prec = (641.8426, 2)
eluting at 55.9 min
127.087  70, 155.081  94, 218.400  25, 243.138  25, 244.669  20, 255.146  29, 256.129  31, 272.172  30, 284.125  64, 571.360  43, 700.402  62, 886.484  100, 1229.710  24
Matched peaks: 272.172 y2, 571.360 y5, 700.402 y6, 886.484 y7, 155.081 b2, 284.125 b3, 255.146 y2-NH3, 127.087 a2, 256.129 a3
Suggested sequence: GPELWESVIPR (confidence 0.99)
Mods: none
Monoisotopic mass: 1281.6717 Da
Mass error: -0.8 ppm
Matched intensity: 85%
Bonds covered: 6 of 10
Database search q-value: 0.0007
Neutral mass: 1281.671 Da
Order not shown by the fragments: G1-P2, S7-I9, P10-R11

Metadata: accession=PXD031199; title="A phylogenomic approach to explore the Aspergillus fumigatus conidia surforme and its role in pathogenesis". Sample conditions: material: conidial surface peptides (trypsin shaving); medium: potato dextrose agar. Peptides were generated by digestion with trypsin. These spectra were measured on Q Exactive HF.